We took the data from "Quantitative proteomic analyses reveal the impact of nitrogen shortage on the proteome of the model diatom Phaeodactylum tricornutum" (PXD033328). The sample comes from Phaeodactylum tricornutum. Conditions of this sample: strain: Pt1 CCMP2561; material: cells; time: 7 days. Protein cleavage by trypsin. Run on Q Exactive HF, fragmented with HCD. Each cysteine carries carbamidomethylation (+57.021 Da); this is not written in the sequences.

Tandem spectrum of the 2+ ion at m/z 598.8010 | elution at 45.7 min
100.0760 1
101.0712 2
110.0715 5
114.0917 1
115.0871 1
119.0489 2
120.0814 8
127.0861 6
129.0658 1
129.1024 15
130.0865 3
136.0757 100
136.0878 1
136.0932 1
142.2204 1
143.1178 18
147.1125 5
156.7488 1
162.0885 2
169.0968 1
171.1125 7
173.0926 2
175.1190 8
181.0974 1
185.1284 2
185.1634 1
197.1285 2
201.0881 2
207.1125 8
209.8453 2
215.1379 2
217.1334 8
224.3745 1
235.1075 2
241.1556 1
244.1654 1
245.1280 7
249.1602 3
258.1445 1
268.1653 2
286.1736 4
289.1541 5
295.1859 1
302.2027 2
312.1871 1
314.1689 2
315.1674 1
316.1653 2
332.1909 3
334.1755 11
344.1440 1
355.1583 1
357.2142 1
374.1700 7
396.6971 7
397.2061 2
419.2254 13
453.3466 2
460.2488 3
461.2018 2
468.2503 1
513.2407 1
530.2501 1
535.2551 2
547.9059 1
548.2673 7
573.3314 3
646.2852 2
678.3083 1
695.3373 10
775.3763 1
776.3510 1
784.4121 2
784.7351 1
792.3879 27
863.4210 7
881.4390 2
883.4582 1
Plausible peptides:
#1 GLYAPFESGQK - firm
PTMs: none | Elemental formula: C55H81N13O17 | Calculated mass: 1195.5873 Da | Precursor error: +0.1 ppm | Intensity explained: 74% | Bonds covered: 8 of 10 | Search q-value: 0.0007 | Protein: Pyruvate carboxyltransferase domain-containing protein (PTTT1_LOCUS31708, A0A8J9T908) | Residues: 156-166 | Protein's organism: Phaeodactylum tricornutum | Precursor neutral mass: 1195.587 Da | Order not fixed by the main ion series: G1-L2, G9-Q10
Fragment ions:
y1	147.11
y3	332.19
y4	419.23
y5	548.27
y6	695.34
y7	792.39
y7++	396.70
y8	863.42
b2	171.11
b3	334.18
y1-H2O	129.10
y1-NH3	130.09
y2-NH3	258.14
y3-NH3	315.17
y6-NH3	678.31
b3-H2O	316.17
a2	143.12
int(AP)	169.10
int(YA-CO)	207.11
int(PF-CO)	217.13
int(YA)	235.11
int(PF)	245.13
int(PFE)	374.17
int(PFES)	461.20
int(PFESGQ)	646.29
Q immonium	101.07
F immonium	120.08
Y immonium	136.08